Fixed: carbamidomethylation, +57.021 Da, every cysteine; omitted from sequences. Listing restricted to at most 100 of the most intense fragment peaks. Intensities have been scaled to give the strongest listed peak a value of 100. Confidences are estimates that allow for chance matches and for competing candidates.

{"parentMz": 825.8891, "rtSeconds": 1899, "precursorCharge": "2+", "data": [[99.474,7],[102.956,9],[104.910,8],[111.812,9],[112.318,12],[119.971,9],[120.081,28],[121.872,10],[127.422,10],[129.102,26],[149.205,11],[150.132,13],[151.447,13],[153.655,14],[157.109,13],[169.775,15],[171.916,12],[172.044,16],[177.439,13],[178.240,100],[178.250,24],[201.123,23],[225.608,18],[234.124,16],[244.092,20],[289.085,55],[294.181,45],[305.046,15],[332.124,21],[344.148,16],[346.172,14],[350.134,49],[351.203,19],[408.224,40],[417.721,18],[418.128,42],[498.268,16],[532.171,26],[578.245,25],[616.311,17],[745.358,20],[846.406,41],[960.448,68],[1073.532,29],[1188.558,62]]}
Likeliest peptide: FSDIDLNTEQGQQR
Confidence in the match: 0.99
Mods: none
Theoretical neutral mass: 1649.7645 Da
Precursor mass error: -0.5 ppm
Share of listed intensity explained: 34%
Bond coverage: 7 of 13
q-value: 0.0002
Observed mass: 1649.764 Da
Fragment annotation:
ion	m/z
y5	616.311
y6	745.358
y7	846.406
y8	960.448
y9	1073.532
y10	1188.558
b3	350.134
b5	578.245
y1-H2O	157.109
b3-H2O	332.124
imm F	120.081

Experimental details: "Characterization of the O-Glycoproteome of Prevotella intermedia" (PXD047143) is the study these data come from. The sample is from Prevotella intermedia ATCC 25611 = DSM 20706. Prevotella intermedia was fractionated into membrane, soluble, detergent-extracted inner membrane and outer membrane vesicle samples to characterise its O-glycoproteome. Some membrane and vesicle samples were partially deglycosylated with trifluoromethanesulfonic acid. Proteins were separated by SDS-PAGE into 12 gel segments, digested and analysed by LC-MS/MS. Recorded for this sample: strain: ATCC 25611. Protein digestion was performed with trypsin. Mass spectrometer: Orbitrap Fusion Lumos. Fragmentation method: HCD.